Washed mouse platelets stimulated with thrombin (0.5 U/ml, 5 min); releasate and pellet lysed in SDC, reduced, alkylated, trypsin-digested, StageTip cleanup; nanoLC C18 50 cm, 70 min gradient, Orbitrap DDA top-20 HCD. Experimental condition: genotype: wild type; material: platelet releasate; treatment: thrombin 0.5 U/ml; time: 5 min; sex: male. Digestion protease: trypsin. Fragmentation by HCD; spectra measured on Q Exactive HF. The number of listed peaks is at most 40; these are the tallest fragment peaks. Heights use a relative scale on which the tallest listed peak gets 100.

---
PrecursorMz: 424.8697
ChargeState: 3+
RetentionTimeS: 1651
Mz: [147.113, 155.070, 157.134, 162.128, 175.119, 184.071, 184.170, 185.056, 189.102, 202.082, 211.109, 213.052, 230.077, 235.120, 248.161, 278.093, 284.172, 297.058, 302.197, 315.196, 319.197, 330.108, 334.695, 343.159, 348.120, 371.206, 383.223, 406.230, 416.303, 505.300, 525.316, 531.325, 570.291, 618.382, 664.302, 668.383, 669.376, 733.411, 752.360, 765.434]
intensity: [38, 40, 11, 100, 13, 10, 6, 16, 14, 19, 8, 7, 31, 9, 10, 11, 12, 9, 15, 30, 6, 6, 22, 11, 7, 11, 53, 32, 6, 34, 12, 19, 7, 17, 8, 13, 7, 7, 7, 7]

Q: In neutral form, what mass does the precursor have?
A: 1271.587 Da. Working: subtract the proton mass 1.00728 from the m/z, then multiply by 3.

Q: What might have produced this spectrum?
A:
  DNYDPHDLKR (confidence 99%)

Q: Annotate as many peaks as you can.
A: 175.119 is y1 | 202.082 is a2 | 213.052 is b2-NH3 | 230.077 is b2 | 334.695 is y5^2+ | 383.223 is y6^2+ | 416.303 is y3 | 531.325 is y4 | 570.291 is y9-H2O^2+ | 668.383 is y5 | 765.434 is y6
Probably co-isolated: NDLVSATK (2+), giving 147.113 is y1 | 248.161 is y2 | 319.197 is y3 | 343.159 is b3 | 406.230 is y4 | 505.300 is y5 | 618.382 is y6 | 733.411 is y7